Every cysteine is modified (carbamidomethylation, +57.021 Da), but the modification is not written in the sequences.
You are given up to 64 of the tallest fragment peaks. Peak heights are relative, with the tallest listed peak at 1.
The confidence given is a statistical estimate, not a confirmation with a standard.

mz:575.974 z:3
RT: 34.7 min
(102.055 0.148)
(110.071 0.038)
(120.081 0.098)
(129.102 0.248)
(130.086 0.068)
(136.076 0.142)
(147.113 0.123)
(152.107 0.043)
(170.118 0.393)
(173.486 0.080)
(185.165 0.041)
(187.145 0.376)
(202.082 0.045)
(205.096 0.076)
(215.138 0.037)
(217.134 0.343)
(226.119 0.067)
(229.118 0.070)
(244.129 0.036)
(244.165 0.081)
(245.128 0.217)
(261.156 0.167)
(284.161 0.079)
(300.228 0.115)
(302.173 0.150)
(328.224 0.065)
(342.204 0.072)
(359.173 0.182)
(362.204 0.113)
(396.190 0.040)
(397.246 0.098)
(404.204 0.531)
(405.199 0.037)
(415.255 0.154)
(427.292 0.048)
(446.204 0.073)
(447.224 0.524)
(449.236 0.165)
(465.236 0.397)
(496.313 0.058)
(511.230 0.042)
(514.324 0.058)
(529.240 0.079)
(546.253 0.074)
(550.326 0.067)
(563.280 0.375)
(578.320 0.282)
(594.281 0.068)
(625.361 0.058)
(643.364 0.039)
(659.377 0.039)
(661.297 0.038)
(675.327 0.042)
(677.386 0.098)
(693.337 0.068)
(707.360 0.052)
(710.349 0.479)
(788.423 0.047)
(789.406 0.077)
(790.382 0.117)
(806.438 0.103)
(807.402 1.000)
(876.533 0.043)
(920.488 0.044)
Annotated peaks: 147.113 -> y1 +K, 261.156 -> y2 +N, 362.204 -> y3 +T, 449.236 -> y4 +S, 563.280 -> y5 +N, 710.349 -> y6 +F, 807.402 -> y7 +P, 404.204 -> y7^2, 920.488 -> y8 +I, 465.236 -> b3 +YSK(+86.04), 578.320 -> b4 +I, 677.386 -> b5 +V, 806.438 -> b6 +E, 129.102 -> y1-18, 130.086 -> y1-17, 244.129 -> y2-17, 546.253 -> y5-17, 790.382 -> y7-17, 447.224 -> b3-18, 659.377 -> b5-18, 788.423 -> b6-18, 789.406 -> b6-17, 550.326 -> a4, 202.082 -> int. NS, 217.134 -> int. PF-28, 229.118 -> int. VE, 245.128 -> int. PF, 284.161 -> int. SK(+86.04)-18, 300.228 -> int. K(+86.04)I-28, 302.173 -> int. SK(+86.04), 328.224 -> int. K(+86.04)I, 342.204 -> int. IVE, 359.173 -> int. PFN, 397.246 -> int. SK(+86.04)I-18, 415.255 -> int. SK(+86.04)I, 427.292 -> int. K(+86.04)IV, 446.204 -> int. PFNS, 514.324 -> int. SK(+86.04)IV, 661.297 -> int. PFNSTN, 102.055 -> imm. E, 120.081 -> imm. F, 136.076 -> imm. Y
Match: YSK(+86.04)IVEIPFNSTNK
Conf.: 0.90
Modifications: hydroxyisobutyrylation on K3
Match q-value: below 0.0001
Organism: Mus musculus
Neutral mass: 1724.900 Da

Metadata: In terms of species, the sample is from Mus musculus. Cleaved with trypsin. The instrument was Q Exactive Plus, and the fragmentation method was HCD.